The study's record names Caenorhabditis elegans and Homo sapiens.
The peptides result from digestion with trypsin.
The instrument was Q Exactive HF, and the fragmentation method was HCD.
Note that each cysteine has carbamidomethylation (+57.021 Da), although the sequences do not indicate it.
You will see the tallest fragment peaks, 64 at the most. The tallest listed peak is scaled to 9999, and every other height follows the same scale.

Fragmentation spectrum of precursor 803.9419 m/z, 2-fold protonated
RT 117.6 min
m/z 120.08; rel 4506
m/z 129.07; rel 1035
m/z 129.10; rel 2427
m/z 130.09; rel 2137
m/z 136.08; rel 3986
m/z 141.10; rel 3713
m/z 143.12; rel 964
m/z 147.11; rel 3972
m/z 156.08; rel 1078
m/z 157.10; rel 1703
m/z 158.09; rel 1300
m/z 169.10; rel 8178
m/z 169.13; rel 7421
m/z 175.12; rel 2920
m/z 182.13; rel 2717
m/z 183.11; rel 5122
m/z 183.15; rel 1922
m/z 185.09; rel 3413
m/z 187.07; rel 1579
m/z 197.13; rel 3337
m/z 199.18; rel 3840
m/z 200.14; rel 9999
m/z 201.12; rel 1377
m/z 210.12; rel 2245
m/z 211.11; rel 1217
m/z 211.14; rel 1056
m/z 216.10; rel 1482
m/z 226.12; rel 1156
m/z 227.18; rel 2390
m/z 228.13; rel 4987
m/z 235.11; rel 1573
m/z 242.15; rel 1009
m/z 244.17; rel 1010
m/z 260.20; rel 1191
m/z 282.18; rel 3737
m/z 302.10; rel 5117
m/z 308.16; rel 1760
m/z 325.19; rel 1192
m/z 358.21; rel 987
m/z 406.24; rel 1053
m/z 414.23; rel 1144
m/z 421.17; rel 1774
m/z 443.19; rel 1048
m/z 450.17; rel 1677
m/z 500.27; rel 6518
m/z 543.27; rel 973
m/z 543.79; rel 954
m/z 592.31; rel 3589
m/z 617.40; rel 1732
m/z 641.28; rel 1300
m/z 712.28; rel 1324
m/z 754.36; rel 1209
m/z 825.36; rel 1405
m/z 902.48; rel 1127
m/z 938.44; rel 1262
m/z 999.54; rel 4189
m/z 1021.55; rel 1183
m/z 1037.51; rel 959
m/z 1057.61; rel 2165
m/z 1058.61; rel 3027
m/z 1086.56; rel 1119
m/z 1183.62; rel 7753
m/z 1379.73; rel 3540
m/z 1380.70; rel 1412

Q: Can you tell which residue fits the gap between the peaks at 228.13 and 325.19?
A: Between the peaks lies a gap of 97.06, matching proline (P), for which the residue mass is 97.05.

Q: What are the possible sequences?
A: QVPVPSPADDEILVK
Match confidence: 99%

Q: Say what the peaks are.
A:
* 200.14 = a2
* 1183.62 = y11
* 500.27 = y9++
* 302.10 = internal ADD
* 228.13 = b2
* 999.54 = y9
* 147.11 = y1
* 592.31 = y11++
* 1379.73 = y13
* 129.10 = y1-H2O
* 210.12 = b2-H2O
* 130.09 = y1-NH3
* 308.16 = b3-NH3
* 641.28 = internal PADDEI
* 211.11 = b2-NH3
* 325.19 = b3
* 902.48 = y8
* 406.24 = b4-H2O
* 543.79 = y10++

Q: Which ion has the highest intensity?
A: The signal at m/z 200.14 corresponds to a2, namely the first 2 residues (QV), charge 1+, minus CO.

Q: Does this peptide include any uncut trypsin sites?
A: None.